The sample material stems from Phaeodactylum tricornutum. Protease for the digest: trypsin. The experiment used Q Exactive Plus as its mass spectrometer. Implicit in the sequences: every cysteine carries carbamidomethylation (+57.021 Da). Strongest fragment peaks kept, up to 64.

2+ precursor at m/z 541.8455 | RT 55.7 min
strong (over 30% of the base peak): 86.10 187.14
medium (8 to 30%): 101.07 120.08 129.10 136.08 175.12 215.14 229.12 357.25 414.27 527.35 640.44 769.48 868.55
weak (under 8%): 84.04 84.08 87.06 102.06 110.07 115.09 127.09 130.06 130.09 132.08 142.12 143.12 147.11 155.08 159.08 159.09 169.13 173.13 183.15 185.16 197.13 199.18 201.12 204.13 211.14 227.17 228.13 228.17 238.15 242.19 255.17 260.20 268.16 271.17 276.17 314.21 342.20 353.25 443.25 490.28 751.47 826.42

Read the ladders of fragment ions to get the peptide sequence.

Precursor m/z 541.8455 at 2+ works out to 1081.676 Da neutral mass.

y ladder from the C-terminus, baseline water + proton = 19.018:
y1 147.11: +128.09 = K
y2 260.20: +113.09 = L/I
y3 357.25: +97.05 = P
y4 414.27: +57.02 = G
y5 527.35: +113.08 = L/I
y6 640.44: +113.09 = L/I
y7 769.48: +129.04 = E
y8 868.55: +99.07 = V
Final y -> MH+: 214.13 = a gap that could be L/I + T

In the b series, reading runs from the N-terminus and begins at a proton (1.007):
b2 215.14: +214.13 = a gap that could be L/I + T
b3 314.21: +99.07 = V
b4 443.25: +129.04 = E

From these steps alone: <gap 214.13>VELLGPLK. Read L as L or I.

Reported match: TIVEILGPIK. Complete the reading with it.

TI weighs 214.132, for the gap of 214.13.
Its calculated mass is 1081.675 Da, and the precursor gives 1081.676.

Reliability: secure, 99%
What each peak is: 147.11 -> y1 +K; 260.20 -> y2 +I; 357.25 -> y3 +P; 414.27 -> y4 +G; 527.35 -> y5 +L; 640.44 -> y6 +I; 769.48 -> y7 +E; 868.55 -> y8 +V; 215.14 -> b2 +TI; 314.21 -> b3 +V; 443.25 -> b4 +E; 129.10 -> y1-H2O; 130.09 -> y1-NH3; 242.19 -> y2-H2O; 751.47 -> y7-H2O; 197.13 -> b2-H2O; 187.14 -> a2; 127.09 -> internal GP-CO; 155.08 -> internal GP; 183.15 -> internal PI-CO; 199.18 -> internal IL-CO; 201.12 -> internal VE-CO; 211.14 -> internal PI; 227.17 -> internal IL; 229.12 -> internal VE; 268.16 -> internal LGP; 342.20 -> internal IVE; 84.04 -> imm. E-H2O; 84.08 -> imm. K-NH3; 86.10 -> imm. L/I; 102.06 -> imm. E